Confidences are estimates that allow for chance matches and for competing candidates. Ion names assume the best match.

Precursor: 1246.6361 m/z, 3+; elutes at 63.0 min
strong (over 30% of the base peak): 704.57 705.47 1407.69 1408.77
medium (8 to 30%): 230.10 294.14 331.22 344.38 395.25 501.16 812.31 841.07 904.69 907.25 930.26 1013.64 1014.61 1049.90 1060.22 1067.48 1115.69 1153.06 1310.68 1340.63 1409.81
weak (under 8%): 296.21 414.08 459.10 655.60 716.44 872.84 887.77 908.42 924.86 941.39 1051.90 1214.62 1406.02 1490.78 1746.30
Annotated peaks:
- b2, 230.10
- b3, 331.22
- b5, 459.10
- y4, 501.16
- y13++, 704.57
- y6, 716.44
- y7-NH3, 812.31
- y9, 1013.64
- b21-H2O++ or y30-H2O+++, 1049.90
- b24++, 1214.62
- y12, 1310.68
- y25++, 1340.63
- y13, 1407.69
- y13 iso1, 1408.77
Putative peptide: TQTGANTSGQIQETNSGVNLDTLPPVTPSLSKPEQK - 90%
Modified residues: none
Elemental formula: C157H261N45O60
Error: +2.9 ppm
Protein: acetyl-CoA carboxylase (LOC108715603, A0A1L8HZX3)
Position in protein: 68-103
Organism: Xenopus laevis
Neutral mass: 3736.886 Da
Residues whose order the peaks leave open: T1-Q2, G4-A5, N6-I11, Q12-L23, P25-T27, P28-L30, S31-K32, P33-K36

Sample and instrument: The sample was prepared from Xenopus laevis. Enzyme: trypsin. Recorded with HCD fragmentation (instrument: Orbitrap Fusion). Fragment tolerance: 0.5 m/z.